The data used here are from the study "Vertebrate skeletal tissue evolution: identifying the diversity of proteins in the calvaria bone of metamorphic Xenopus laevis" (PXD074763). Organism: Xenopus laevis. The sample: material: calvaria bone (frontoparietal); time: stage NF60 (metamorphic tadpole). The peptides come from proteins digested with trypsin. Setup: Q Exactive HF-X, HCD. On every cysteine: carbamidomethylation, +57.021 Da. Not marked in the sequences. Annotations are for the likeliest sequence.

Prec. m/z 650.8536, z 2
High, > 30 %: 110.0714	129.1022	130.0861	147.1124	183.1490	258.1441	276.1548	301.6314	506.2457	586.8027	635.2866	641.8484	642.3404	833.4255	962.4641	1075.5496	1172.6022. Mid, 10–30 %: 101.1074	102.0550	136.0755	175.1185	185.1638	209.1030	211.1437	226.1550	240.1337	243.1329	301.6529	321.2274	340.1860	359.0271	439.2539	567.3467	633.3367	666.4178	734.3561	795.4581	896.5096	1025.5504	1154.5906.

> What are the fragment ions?
1172.6022: y10, 129.1022: y1-18, 962.4641: y8, 1075.5496: y9, 147.1124: y1, 641.8484: parent-18^2, 642.3404: parent-17^2, 183.1490: internal-PL-28, 258.1441: y2-18, 833.4255: y7, 130.0861: y1-17, 586.8027: y10^2, 506.2457: y4, 276.1548: y2, 635.2866: y5, 340.1860: internal-PLE, 226.1550: b2, 734.3561: y6, 1025.5504: b9, 102.0550: E immonium, 321.2274: b3-18, 211.1437: internal-PL, 439.2539: internal-PLEV, 795.4581: b7, 101.1074: a1, 243.1329: internal-LE, 666.4178: b6, 567.3467: b5, 1154.5906: b10, 896.5096: b8

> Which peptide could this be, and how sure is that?
KPLEVVETEEK, 0.99

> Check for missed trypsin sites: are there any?
No site was missed.

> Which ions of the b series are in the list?
b2, b5, b6, b7, b8, b9 and b10.